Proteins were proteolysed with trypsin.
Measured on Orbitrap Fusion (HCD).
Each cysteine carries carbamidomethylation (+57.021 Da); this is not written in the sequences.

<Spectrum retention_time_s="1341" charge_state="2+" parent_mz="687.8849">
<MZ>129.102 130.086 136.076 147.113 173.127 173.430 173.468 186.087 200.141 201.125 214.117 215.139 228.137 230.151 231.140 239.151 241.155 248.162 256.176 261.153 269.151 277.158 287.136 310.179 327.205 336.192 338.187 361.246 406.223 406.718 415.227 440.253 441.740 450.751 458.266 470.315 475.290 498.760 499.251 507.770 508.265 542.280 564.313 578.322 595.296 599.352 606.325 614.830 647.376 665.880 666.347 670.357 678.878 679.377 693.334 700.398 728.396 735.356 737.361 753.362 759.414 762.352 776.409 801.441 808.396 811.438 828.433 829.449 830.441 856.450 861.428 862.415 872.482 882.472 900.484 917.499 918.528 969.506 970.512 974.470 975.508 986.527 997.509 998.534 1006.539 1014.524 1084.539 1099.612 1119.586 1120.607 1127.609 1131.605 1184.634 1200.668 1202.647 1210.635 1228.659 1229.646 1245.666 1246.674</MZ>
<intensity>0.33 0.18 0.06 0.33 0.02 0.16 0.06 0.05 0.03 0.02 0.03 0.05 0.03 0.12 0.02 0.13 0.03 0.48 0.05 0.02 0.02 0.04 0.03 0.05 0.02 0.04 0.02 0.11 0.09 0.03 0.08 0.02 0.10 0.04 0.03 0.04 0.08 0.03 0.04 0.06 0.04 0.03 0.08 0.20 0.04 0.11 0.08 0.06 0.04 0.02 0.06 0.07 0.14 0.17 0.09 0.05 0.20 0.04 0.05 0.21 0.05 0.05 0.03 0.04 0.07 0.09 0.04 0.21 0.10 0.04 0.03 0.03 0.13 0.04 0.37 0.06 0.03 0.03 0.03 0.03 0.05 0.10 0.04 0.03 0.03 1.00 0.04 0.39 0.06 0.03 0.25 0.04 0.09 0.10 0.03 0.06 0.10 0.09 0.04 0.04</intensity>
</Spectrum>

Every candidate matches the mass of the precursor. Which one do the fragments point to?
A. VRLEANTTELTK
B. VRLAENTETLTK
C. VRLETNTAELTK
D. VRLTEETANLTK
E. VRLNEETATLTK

Option: D; peptide: VRLTEETANLTK. Count the b and y ions that match: 11 for A, 11 for B, 13 for C, 21 for D and 11 for E.

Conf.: high
Ions assigned:
y1-H2O 129.102
y1-NH3 130.086
y1 147.113
internal AN 186.087
internal NL-CO 200.141
internal LT 215.139
internal NL 228.137
y2-H2O 230.151
b2-NH3 239.151
y2 248.162
b2 256.176
internal TAN 287.136
y3 361.246
b7-H2O++ 406.223
b7-NH3++ 406.718
b7++ 415.227
b8-H2O++ 441.740
b8++ 450.751
y4-NH3 458.266
b4 470.315
y4 475.290
b9-H2O++ 498.760
b9-NH3++ 499.251
b9++ 507.770
b10++ 564.313
b5 599.352
b11-NH3++ 606.325
b11++ 614.830
y6 647.376
p-H2O++ 678.878
p-NH3++ 679.377
a6 700.398
b6 728.396
y7 776.409
b7-H2O 811.438
b7 829.449
a8 872.482
b8-H2O 882.472
b8 900.484
a9 986.527
b9-NH3 997.509
b9 1014.524
a10 1099.612
y10 1119.586
b10 1127.609
a11 1200.668
b11-H2O 1210.635
b11 1228.659